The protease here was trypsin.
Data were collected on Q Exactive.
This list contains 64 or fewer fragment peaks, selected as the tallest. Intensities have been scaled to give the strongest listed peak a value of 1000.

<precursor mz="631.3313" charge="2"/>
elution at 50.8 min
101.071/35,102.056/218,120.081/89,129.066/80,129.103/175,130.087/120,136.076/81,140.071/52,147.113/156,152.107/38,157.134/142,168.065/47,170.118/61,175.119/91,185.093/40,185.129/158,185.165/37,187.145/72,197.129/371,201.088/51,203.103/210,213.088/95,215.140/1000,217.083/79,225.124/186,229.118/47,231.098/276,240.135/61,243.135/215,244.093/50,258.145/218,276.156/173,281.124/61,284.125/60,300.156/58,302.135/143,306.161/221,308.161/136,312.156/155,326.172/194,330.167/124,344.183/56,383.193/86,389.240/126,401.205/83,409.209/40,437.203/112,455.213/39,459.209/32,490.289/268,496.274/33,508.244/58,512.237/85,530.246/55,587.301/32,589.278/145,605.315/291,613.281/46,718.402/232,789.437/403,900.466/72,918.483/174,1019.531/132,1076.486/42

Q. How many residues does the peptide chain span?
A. A total of 11 residues.

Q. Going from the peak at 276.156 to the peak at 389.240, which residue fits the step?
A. Difference 113.084, in line with leucine or isoleucine (L/I) (residue mass 113.084).

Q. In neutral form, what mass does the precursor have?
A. The expression (m/z − 1.00728) × 2 evaluates to 1260.648 Da.

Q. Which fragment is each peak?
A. a1 = 102.06; y1-H2O = 129.10; y1-NH3 = 130.09; y1 = 147.11; internal AL-CO = 157.13; internal AL = 185.13; internal EA = 201.09; internal TE-CO = 203.10; internal TE-H2O = 213.09; a2 = 215.14; internal DT = 217.08; b2-H2O = 225.12; internal LD = 229.12; internal TE = 231.10; b2 = 243.14; y2-H2O = 258.15; y2 = 276.16; internal TEA-H2O = 284.13; internal ALD = 300.16; internal TEA = 302.14; internal LDT-H2O = 312.16; b3-H2O = 326.17; internal LDT = 330.17; b3 = 344.18; y3 = 389.24; internal ALDT = 401.21; b4-H2O = 455.21; internal DTLE = 459.21; y4 = 490.29; y5-H2O = 587.30; y5 = 605.32; y6 = 718.40; y7 = 789.44; y8-H2O = 900.47; y8 = 918.48; y9 = 1019.53

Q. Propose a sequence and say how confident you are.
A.
* ELTEALDTLEK [firm, 99%]

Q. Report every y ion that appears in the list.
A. y1, y2, y3, y4, y5, y6, y7, y8 and y9.

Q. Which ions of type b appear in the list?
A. b2 and b3.

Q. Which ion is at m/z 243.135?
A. The peak at m/z 243.135 is the ion b2, which here means the first 2 residues (EL), charge 1+.